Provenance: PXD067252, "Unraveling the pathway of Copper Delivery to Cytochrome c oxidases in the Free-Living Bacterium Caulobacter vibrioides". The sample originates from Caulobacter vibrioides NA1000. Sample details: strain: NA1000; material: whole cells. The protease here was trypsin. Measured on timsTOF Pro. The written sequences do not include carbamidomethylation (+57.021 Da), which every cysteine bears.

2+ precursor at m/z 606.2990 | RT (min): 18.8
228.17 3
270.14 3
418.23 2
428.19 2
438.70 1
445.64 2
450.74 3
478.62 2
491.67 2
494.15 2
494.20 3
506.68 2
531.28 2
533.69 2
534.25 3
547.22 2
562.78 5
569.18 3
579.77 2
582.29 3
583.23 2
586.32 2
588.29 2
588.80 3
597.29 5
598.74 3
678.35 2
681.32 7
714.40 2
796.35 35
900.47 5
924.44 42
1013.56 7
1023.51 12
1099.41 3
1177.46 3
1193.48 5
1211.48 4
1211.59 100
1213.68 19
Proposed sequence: STVKDFETER 99%
Mods: none; Monoisotopic mass: 1210.5830 Da; Backbone bonds with an ion: 6 of 9; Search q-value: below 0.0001; From protein: HTH XRE-family transcriptional regulator (CCNA_03612, A0A0H3CFF1); Neutral mass: 1210.583 Da; Order not shown by the fragments: E7-R10
Fragment annotation: precursor at 1211.59 | y7 at 924.44 | y6 at 796.35 | y8 at 1023.51 | y5 at 681.32 | y9²⁺ at 562.78 | precursor-H2O²⁺ at 597.29 | b3-H2O at 270.14 | y4 at 534.25 | b5 at 531.28 | b6 at 678.35